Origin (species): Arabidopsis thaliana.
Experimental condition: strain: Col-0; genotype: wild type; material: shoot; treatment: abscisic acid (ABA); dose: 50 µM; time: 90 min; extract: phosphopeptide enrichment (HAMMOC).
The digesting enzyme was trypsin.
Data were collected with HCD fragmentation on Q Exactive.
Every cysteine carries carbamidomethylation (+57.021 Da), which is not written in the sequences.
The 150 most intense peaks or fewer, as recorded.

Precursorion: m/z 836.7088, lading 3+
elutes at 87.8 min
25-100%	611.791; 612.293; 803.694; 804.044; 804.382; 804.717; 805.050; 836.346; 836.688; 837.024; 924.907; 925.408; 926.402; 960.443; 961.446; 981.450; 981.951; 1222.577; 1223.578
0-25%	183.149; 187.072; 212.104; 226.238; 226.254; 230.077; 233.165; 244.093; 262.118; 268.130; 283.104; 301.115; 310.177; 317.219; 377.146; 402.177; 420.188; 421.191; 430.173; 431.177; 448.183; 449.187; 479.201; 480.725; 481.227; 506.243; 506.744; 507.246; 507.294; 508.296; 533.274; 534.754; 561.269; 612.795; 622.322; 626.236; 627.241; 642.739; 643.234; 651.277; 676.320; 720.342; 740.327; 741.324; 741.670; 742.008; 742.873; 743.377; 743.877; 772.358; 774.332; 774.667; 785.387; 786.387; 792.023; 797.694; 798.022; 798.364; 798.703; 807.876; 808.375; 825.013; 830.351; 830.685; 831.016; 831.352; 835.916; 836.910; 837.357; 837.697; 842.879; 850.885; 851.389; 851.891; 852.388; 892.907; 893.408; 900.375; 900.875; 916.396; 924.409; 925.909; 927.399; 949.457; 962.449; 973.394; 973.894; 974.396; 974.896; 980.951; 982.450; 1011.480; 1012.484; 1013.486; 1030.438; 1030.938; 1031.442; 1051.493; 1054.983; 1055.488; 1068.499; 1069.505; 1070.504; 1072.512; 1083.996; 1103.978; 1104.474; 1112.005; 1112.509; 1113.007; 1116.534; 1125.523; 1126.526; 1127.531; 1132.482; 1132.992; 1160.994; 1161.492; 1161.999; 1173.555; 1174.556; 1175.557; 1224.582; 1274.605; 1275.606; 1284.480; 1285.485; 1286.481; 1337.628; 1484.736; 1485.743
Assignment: T(ph)PSGESAQWPLTGGVPSHVDDYK - 75% / TPSGES(ph)AQWPLTGGVPSHVDDYK - 10% / TPS(ph)GESAQWPLTGGVPSHVDDYK - 5%
Positional isomers that this scan does not fully resolve.
Identified fragments, assuming the first:
- 268.130: b3-98
- 310.177: y2
- 480.725: y8^2
- 481.227: y8^2 isotope
- 651.277: internal PSHVDD
- 740.327: b8-98
- 741.324: b8-98 isotope
- 742.873: y14^2
- 743.377: y14^2 isotope
- 743.877: y14^2 2nd isotope
- 804.044: precursor-98^3
- 804.382: precursor-98^3 isotope
- 804.717: precursor-98^3 2nd isotope
- 805.050: precursor-98^3 3rd isotope
- 960.443: y8
- 961.446: y8 isotope
- 962.449: y8 2nd isotope
- 1116.534: y10
- 1173.555: y11
- 1174.556: y11 isotope
- 1175.557: y11 2nd isotope
- 1274.605: y12
- 1275.606: y12 isotope
- 1484.736: y14
- 1485.743: y14 isotope